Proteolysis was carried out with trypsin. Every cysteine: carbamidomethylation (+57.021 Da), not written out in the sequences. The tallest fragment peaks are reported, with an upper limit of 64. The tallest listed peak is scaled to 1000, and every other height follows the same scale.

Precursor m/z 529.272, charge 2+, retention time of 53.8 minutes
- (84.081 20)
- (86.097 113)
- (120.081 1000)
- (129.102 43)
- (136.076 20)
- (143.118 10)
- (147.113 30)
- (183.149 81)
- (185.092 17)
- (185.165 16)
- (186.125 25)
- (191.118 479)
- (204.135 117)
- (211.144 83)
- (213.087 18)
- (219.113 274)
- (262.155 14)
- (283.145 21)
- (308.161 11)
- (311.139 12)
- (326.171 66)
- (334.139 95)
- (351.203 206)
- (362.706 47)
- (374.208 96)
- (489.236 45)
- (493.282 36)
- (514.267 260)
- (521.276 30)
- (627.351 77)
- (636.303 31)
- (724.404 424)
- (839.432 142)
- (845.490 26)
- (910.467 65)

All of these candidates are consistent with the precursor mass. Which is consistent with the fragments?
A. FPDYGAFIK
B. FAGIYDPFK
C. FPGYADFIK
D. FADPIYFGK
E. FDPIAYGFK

The answer is D. Matching b and y ions: 2 for A, 4 for B, 2 for C, 11 for D and 4 for E.

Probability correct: 0.99
Fragment ions: imm(K-NH3) (84.08) | imm(L/I) (86.10) | imm(F) (120.08) | y1-H2O+ (129.10) | imm(Y) (136.08) | y1+ (147.11) | int. PI-CO (183.15) | int. DP-CO (185.09) | y2-H2O+ (186.13) | a2+ (191.12) | y2+ (204.14) | int. PI (211.14) | int. DP (213.09) | b2+ (219.11) | int. YF-CO (283.15) | int. YF (311.14) | int. DPI (326.17) | b3+ (334.14) | y3+ (351.20) | y6++ (362.71) | int. PIY (374.21) | int. DPIY (489.24) | y4+ (514.27) | int. PIYF (521.28) | y5+ (627.35) | y6+ (724.40) | y7+ (839.43) | y8+ (910.47)